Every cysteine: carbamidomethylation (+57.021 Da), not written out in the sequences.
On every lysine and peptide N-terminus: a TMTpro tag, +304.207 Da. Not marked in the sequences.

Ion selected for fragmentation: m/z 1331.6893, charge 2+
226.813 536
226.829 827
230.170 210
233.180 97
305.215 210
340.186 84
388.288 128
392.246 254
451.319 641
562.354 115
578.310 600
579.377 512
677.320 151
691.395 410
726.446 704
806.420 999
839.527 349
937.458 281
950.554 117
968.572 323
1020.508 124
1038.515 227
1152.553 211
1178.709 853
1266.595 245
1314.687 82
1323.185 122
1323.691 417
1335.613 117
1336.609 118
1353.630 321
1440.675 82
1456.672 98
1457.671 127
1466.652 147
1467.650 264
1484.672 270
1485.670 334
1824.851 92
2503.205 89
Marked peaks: whole tag = 305.22, internal-PIE = 340.19, b(1)+ = 392.25, y(1)+ = 451.32, y(2)-NH3+ = 562.35, b(3)+ = 578.31, y(2)+ = 579.38, b(4)+ = 691.40, y(3)+ = 726.45, b(5)+ = 806.42, y(4)+ = 839.53, b(6)+ = 937.46, y(5)-H2O+ = 950.55, y(5)+ = 968.57, b(7)+ = 1038.52, b(8)+ = 1152.55, y(7)+ = 1178.71, b(9)+ = 1266.60, precursor-NH3++ = 1323.19, b(10)-H2O+ = 1335.61, b(10)-NH3+ = 1336.61, b(10)+ = 1353.63, a(11)+ = 1456.67, a(11)+ isotope = 1457.67, b(11)-H2O+ = 1466.65, b(11)-NH3+ = 1467.65, b(11)+ = 1484.67, b(11)+ isotope = 1485.67
Hits:
* SGEIDMTNNSMPIELFQK [99%]
PTMs: only the fixed ones; Precursor error: +0.0 ppm

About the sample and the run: For digestion, trypsin was used. Instrument for these spectra: Orbitrap Fusion Lumos.